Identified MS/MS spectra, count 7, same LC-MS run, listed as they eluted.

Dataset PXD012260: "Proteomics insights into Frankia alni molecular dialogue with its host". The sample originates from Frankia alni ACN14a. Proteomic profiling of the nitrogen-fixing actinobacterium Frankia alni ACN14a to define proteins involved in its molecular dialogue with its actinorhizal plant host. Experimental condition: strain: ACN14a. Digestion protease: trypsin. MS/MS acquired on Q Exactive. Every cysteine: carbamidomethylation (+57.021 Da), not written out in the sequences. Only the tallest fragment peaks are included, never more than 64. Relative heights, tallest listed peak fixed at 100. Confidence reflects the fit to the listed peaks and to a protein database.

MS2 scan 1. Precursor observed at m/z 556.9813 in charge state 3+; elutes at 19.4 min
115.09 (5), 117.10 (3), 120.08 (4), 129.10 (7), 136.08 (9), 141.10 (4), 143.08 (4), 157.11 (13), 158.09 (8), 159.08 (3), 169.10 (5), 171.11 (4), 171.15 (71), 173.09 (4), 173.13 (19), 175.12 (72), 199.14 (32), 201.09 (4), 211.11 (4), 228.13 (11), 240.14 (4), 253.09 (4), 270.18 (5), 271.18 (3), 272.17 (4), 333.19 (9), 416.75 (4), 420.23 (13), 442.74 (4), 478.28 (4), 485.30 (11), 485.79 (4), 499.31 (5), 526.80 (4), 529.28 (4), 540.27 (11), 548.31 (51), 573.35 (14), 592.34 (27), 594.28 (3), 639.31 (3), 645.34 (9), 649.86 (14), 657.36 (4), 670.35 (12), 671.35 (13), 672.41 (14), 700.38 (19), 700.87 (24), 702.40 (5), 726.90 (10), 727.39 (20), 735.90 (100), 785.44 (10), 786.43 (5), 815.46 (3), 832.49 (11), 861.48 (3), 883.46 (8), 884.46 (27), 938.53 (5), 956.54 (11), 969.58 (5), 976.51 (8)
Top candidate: VVATDTIHPHVPARR
Est. probability: 0.99
Molecular formula: C73H121N25O20; Theoretical neutral mass: 1667.9220 Da; Precursor error: +0.1 ppm; Protein: Transcriptional accessory protein (FRAAL0492, Q0RTD4); Neutral mass: 1667.922 Da; Order taken from the database: T6-I7, P9-V11, P12-R14
Peak assignments:
115.09 5 unknown
117.10 3 unknown
120.08 4 unknown
129.10 7 unknown
136.08 9 unknown
141.10 4 int. PA-CO
143.08 4 unknown
157.11 13 y1-H2O
158.09 8 y1-NH3
159.08 3 unknown
169.10 5 int. PA
171.11 4 int. VA
171.15 71 a2
173.09 4 int. AT
173.13 19 unknown
175.12 72 y1
199.14 32 b2
201.09 4 unknown
211.11 4 unknown
228.13 11 unknown
240.14 4 unknown
253.09 4 unknown
270.18 5 b3
271.18 3 unknown
272.17 4 unknown
333.19 9 unknown
416.75 4 y7++
420.23 13 unknown
442.74 4 unknown
478.28 4 unknown
485.30 11 unknown
485.79 4 unknown
499.31 5 y4
526.80 4 unknown
529.28 4 unknown
540.27 11 unknown
548.31 51 unknown
573.35 14 unknown
592.34 27 y10++
594.28 3 unknown
639.31 3 unknown
645.34 9 unknown
649.86 14 y11++
657.36 4 unknown
670.35 12 unknown
671.35 13 unknown
672.41 14 unknown
700.38 19 b7
700.87 24 unknown
702.40 5 unknown
726.90 10 y13-H2O++
727.39 20 unknown
735.90 100 y13++
785.44 10 y14++
786.43 5 unknown
815.46 3 y7-NH3
832.49 11 y7
861.48 3 unknown
883.46 8 unknown
884.46 27 unknown
938.53 5 unknown
956.54 11 unknown
969.58 5 unknown
976.51 8 unknown

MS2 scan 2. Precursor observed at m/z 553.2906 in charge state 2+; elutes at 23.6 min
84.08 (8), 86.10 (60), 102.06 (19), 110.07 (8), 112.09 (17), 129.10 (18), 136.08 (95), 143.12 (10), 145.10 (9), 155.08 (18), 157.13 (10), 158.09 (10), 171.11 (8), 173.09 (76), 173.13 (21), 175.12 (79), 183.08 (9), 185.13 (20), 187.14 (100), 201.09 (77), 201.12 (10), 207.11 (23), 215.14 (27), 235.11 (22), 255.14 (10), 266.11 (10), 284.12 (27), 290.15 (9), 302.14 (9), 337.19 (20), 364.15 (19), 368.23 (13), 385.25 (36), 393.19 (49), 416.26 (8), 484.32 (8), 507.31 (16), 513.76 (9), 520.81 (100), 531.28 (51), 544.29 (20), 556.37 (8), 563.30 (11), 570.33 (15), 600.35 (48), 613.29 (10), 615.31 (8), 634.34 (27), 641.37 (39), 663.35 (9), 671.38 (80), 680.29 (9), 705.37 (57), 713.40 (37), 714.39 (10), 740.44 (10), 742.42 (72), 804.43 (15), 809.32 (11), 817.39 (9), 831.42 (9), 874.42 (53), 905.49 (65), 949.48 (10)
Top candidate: EATVAAM(+15.99)IQR
Est. probability: 0.90
Molecular formula: C45H80N14O16S; Theoretical neutral mass: 1104.5597 Da; Precursor error: +6.2 ppm; Protein: Proteasome-associated ATPase (arc, Q0RLU1); Neutral mass: 1104.567 Da; Order taken from the database: E1-A2, I8-Q9
Peak assignments:
84.08 8 unknown
86.10 60 immonium L/I
102.06 19 a1
110.07 8 unknown
112.09 17 immonium R-NH3
129.10 18 unknown
136.08 95 unknown
143.12 10 unknown
145.10 9 unknown
155.08 18 unknown
157.13 10 unknown
158.09 10 y1-NH3
171.11 8 unknown
173.09 76 a2
173.13 21 unknown
175.12 79 y1
183.08 9 b2-H2O
185.13 20 unknown
187.14 100 unknown
201.09 77 b2
201.12 10 unknown
207.11 23 unknown
215.14 27 unknown
235.11 22 unknown
255.14 10 unknown
266.11 10 unknown
284.12 27 b3-H2O
290.15 9 unknown
302.14 9 b3
337.19 20 unknown
364.15 19 unknown
368.23 13 unknown
385.25 36 unknown
393.19 49 unknown
416.26 8 y3
484.32 8 unknown
507.31 16 unknown
513.76 9 unknown
520.81 100 unknown
531.28 51 unknown
544.29 20 p-H2O++
556.37 8 unknown
563.30 11 y4
570.33 15 unknown
600.35 48 unknown
613.29 10 unknown
615.31 8 unknown
634.34 27 y5
641.37 39 y6-CH4SO
663.35 9 unknown
671.38 80 unknown
680.29 9 unknown
705.37 57 y6
713.40 37 unknown
714.39 10 unknown
740.44 10 y7-CH4SO
742.42 72 unknown
804.43 15 y7
809.32 11 unknown
817.39 9 unknown
831.42 9 unknown
874.42 53 unknown
905.49 65 y8
949.48 10 unknown
Likely also present: AEYAASQPLR (2+, m/z 553.29): b3 364.15, y3 385.25, y5 600.35, y6 671.38, y7 742.42

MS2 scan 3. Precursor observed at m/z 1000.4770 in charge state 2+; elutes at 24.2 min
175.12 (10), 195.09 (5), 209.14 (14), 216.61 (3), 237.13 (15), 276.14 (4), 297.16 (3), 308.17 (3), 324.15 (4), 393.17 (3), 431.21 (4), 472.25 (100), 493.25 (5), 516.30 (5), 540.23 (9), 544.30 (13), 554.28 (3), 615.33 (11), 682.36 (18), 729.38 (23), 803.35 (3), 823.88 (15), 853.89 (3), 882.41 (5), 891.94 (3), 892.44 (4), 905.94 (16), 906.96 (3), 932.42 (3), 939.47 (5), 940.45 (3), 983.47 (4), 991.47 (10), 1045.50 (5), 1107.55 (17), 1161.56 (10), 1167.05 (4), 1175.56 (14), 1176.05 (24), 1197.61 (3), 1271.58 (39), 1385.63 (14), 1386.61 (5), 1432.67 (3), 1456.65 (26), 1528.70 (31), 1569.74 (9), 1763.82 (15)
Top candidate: HVGHLANPELEESDPAER
Est. probability: 0.99
Molecular formula: C84H130N26O31; Theoretical neutral mass: 1998.9395 Da; Precursor error: -0.0 ppm; Protein: Peptide deformylase (def, Q0RUN7); Neutral mass: 1998.939 Da; Order taken from the database: H1-V2, G3-H4, P8-E11, E12-D14, P15-E17
Peak assignments:
175.12 10 y1
195.09 5 int. GH
209.14 14 a2
216.61 3 unknown
237.13 15 b2
276.14 4 b3-H2O
297.16 3 unknown
308.17 3 int. GHL
324.15 4 unknown
393.17 3 unknown
431.21 4 b4
472.25 100 y4
493.25 5 unknown
516.30 5 a5
540.23 9 unknown
544.30 13 b5
554.28 3 unknown
615.33 11 b6
682.36 18 unknown
729.38 23 b7
803.35 3 y7
823.88 15 unknown
853.89 3 unknown
882.41 5 y16++
891.94 3 unknown
892.44 4 unknown
905.94 16 unknown
906.96 3 unknown
932.42 3 unknown
939.47 5 unknown
940.45 3 unknown
983.47 4 unknown
991.47 10 p-H2O++
1045.50 5 unknown
1107.55 17 unknown
1161.56 10 unknown
1167.05 4 unknown
1175.56 14 unknown
1176.05 24 unknown
1197.61 3 b11
1271.58 39 y11
1385.63 14 y12
1386.61 5 unknown
1432.67 3 unknown
1456.65 26 y13
1528.70 31 b14
1569.74 9 y14
1763.82 15 y16

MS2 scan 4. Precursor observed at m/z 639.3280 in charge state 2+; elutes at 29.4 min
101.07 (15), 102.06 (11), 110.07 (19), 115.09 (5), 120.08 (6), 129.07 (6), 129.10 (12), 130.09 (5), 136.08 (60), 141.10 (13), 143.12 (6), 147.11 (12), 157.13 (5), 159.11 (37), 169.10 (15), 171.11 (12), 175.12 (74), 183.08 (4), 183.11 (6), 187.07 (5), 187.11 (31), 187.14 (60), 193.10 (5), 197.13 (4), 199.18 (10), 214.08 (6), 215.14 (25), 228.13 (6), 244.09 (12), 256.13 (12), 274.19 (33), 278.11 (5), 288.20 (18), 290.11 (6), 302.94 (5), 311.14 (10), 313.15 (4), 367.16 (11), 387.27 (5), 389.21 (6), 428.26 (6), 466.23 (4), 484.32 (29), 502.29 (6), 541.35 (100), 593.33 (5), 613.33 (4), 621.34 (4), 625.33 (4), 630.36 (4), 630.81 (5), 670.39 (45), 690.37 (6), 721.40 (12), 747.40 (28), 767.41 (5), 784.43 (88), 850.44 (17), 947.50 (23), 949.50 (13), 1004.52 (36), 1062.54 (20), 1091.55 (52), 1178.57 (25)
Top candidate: VSSGYNEGPVLR
Est. probability: 0.99
Molecular formula: C55H88N16O19; Theoretical neutral mass: 1276.6412 Da; Precursor error: +0.2 ppm; Protein: High-affinity branched-chain amino acid transport ATP-binding protein (Partial match) (braG, Q0RSJ9); Neutral mass: 1276.641 Da; Order taken from the database: none
Peak assignments:
101.07 15 unknown
102.06 11 immonium E
110.07 19 unknown
115.09 5 unknown
120.08 6 unknown
129.07 6 unknown
129.10 12 unknown
130.09 5 unknown
136.08 60 immonium Y
141.10 13 unknown
143.12 6 unknown
147.11 12 unknown
157.13 5 unknown
159.11 37 a2
169.10 15 b2-H2O
171.11 12 unknown
175.12 74 y1
183.08 4 unknown
183.11 6 unknown
187.07 5 int. EG
187.11 31 b2
187.14 60 unknown
193.10 5 unknown
197.13 4 int. PV
199.18 10 unknown
214.08 6 unknown
215.14 25 unknown
228.13 6 unknown
244.09 12 int. NE
256.13 12 b3-H2O
274.19 33 unknown
278.11 5 int. YN
288.20 18 y2
290.11 6 unknown
302.94 5 unknown
311.14 10 unknown
313.15 4 b4-H2O
367.16 11 unknown
387.27 5 y3
389.21 6 unknown
428.26 6 unknown
466.23 4 unknown
484.32 29 y4
502.29 6 unknown
541.35 100 y5
593.33 5 unknown
613.33 4 unknown
621.34 4 unknown
625.33 4 unknown
630.36 4 unknown
630.81 5 p-NH3++
670.39 45 y6
690.37 6 unknown
721.40 12 unknown
747.40 28 unknown
767.41 5 y7-NH3
784.43 88 y7
850.44 17 unknown
947.50 23 y8
949.50 13 unknown
1004.52 36 y9
1062.54 20 unknown
1091.55 52 y10
1178.57 25 y11

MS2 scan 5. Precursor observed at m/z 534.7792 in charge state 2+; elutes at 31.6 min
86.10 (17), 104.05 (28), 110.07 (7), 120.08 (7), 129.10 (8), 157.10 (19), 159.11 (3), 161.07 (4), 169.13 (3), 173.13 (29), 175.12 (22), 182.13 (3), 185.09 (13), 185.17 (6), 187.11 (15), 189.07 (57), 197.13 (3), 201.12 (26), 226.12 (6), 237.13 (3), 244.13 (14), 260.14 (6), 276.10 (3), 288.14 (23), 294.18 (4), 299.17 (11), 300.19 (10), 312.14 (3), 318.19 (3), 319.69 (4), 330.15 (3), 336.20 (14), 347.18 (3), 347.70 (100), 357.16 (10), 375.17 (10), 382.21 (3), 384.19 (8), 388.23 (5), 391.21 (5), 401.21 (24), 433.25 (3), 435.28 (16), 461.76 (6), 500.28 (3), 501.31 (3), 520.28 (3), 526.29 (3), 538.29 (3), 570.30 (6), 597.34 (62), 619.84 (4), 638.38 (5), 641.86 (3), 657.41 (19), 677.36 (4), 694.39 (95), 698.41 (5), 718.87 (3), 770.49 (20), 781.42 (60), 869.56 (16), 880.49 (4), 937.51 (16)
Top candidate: MGVSPPVPER
Est. probability: 0.99
Molecular formula: C46H77N13O14S; Theoretical neutral mass: 1067.5434 Da; Precursor error: +0.5 ppm; Protein: Probable transcriptional regulatory protein (FRAAL2159, Q0RNS8); Neutral mass: 1067.544 Da; Order taken from the database: P8-E9
Peak assignments:
86.10 17 unknown
104.05 28 immonium M
110.07 7 unknown
120.08 7 unknown
129.10 8 int. GV-CO
157.10 19 int. GV
159.11 3 int. VS-CO
161.07 4 a2
169.13 3 int. PV-CO
173.13 29 unknown
175.12 22 y1
182.13 3 unknown
185.09 13 int. SP
185.17 6 unknown
187.11 15 int. VS
189.07 57 b2
197.13 3 int. PV
201.12 26 unknown
226.12 6 int. GVS-H2O
237.13 3 unknown
244.13 14 int. GVS
260.14 6 a3
276.10 3 unknown
288.14 23 b3
294.18 4 int. PPV
299.17 11 y5++
300.19 10 unknown
312.14 3 unknown
318.19 3 unknown
319.69 4 unknown
330.15 3 unknown
336.20 14 unknown
347.18 3 a4
347.70 100 y6++
357.16 10 b4-H2O
375.17 10 b4
382.21 3 y7-H2O++
384.19 8 y3-NH3
388.23 5 unknown
391.21 5 y7++
401.21 24 y3
433.25 3 unknown
435.28 16 unknown
461.76 6 unknown
500.28 3 y4
501.31 3 unknown
520.28 3 int. PPVPE
526.29 3 unknown
538.29 3 unknown
570.30 6 unknown
597.34 62 y5
619.84 4 unknown
638.38 5 unknown
641.86 3 unknown
657.41 19 unknown
677.36 4 y6-NH3
694.39 95 y6
698.41 5 unknown
718.87 3 unknown
770.49 20 unknown
781.42 60 y7
869.56 16 unknown
880.49 4 y8
937.51 16 y9

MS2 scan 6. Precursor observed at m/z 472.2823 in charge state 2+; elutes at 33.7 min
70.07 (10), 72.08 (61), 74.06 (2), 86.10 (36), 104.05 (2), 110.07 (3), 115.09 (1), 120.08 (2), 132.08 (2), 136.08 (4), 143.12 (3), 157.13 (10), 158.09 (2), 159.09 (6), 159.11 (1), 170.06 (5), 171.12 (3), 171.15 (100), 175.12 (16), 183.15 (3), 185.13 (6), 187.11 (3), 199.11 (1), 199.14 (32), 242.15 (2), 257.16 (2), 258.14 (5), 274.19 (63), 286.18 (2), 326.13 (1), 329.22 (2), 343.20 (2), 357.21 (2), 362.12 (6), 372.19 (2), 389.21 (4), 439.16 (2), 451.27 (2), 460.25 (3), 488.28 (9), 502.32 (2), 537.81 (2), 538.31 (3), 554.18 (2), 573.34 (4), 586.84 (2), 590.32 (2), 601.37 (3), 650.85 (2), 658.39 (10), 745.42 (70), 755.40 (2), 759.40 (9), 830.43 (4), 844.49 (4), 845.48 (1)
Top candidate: VVSGIVDVR
Est. probability: 0.99
Molecular formula: C41H74N12O13; Theoretical neutral mass: 942.5498 Da; Precursor error: +0.2 ppm; Protein: Carveol dehydrogenase ((+)-trans-carveol dehydrogenase) (CDH), NAD(P)-binding domain (FRAAL3338, Q0RKH6); Neutral mass: 942.550 Da; Order taken from the database: none
Peak assignments:
70.07 10 unknown
72.08 61 immonium V
74.06 2 unknown
86.10 36 immonium L/I
104.05 2 unknown
110.07 3 unknown
115.09 1 unknown
120.08 2 unknown
132.08 2 unknown
136.08 4 unknown
143.12 3 unknown
157.13 10 unknown
158.09 2 y1-NH3
159.09 6 unknown
159.11 1 int. VS-CO
170.06 5 unknown
171.12 3 unknown
171.15 100 a2
175.12 16 y1
183.15 3 unknown
185.13 6 unknown
187.11 3 int. VS
199.11 1 unknown
199.14 32 b2
242.15 2 unknown
257.16 2 y2-NH3
258.14 5 int. SGI
274.19 63 y2
286.18 2 b3
326.13 1 unknown
329.22 2 unknown
343.20 2 b4
357.21 2 int. VSGI
362.12 6 unknown
372.19 2 y3-NH3
389.21 4 y3
439.16 2 unknown
451.27 2 unknown
460.25 3 unknown
488.28 9 y4
502.32 2 unknown
537.81 2 unknown
538.31 3 unknown
554.18 2 unknown
573.34 4 unknown
586.84 2 unknown
590.32 2 unknown
601.37 3 y5
650.85 2 unknown
658.39 10 y6
745.42 70 y7
755.40 2 unknown
759.40 9 unknown
830.43 4 unknown
844.49 4 y8
845.48 1 unknown
Likely also present: IAGELGLDR (2+, m/z 472.26): b2 185.13, b3 242.15, y4 460.25, y5 573.34, y7 759.40, y8 830.43

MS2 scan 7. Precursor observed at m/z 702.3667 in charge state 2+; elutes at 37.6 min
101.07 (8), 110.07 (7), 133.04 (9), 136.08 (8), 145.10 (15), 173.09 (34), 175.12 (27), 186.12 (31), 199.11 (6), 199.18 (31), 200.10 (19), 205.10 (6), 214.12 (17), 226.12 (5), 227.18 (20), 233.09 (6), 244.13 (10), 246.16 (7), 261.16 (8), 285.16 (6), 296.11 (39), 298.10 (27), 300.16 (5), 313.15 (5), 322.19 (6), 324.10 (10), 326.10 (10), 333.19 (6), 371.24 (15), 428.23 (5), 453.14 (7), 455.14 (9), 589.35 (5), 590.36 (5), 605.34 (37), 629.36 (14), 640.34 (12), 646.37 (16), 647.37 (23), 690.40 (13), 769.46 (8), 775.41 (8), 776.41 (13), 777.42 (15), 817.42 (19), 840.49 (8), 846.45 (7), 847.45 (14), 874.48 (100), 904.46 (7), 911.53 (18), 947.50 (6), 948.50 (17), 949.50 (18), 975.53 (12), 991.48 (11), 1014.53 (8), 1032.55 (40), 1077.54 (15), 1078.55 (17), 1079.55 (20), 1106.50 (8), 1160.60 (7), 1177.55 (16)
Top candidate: TAAQGTPSPLFSAR
Est. probability: 0.99
Molecular formula: C61H98N18O20; Theoretical neutral mass: 1402.7205 Da; Precursor error: -1.2 ppm; Protein: Aminopyrimidine aminohydrolase (FRAAL1555, Q0RQG4); Neutral mass: 1402.719 Da; Order taken from the database: T1-A2, P9-F11
Peak assignments:
101.07 8 immonium Q
110.07 7 unknown
133.04 9 unknown
136.08 8 unknown
145.10 15 a2
173.09 34 b2
175.12 27 y1
186.12 31 unknown
199.11 6 unknown
199.18 31 unknown
200.10 19 unknown
205.10 6 unknown
214.12 17 unknown
226.12 5 b3-H2O
227.18 20 unknown
233.09 6 unknown
244.13 10 b3
246.16 7 y2
261.16 8 unknown
285.16 6 unknown
296.11 39 unknown
298.10 27 unknown
300.16 5 unknown
313.15 5 unknown
322.19 6 unknown
324.10 10 unknown
326.10 10 unknown
333.19 6 y3
371.24 15 unknown
428.23 5 unknown
453.14 7 unknown
455.14 9 unknown
589.35 5 unknown
590.36 5 unknown
605.34 37 unknown
629.36 14 unknown
640.34 12 unknown
646.37 16 unknown
647.37 23 unknown
690.40 13 y6
769.46 8 unknown
775.41 8 unknown
776.41 13 unknown
777.42 15 y7
817.42 19 unknown
840.49 8 unknown
846.45 7 unknown
847.45 14 unknown
874.48 100 y8
904.46 7 unknown
911.53 18 unknown
947.50 6 unknown
948.50 17 unknown
949.50 18 unknown
975.53 12 y9
991.48 11 unknown
1014.53 8 y10-H2O
1032.55 40 y10
1077.54 15 unknown
1078.55 17 unknown
1079.55 20 unknown
1106.50 8 unknown
1160.60 7 y11
1177.55 16 unknown
Likely also present: LLADSSPDPVYAR (2+, m/z 702.36): b2 227.18, y5 605.34, y7 817.42, y8 904.46, y9 991.48, y11 1177.55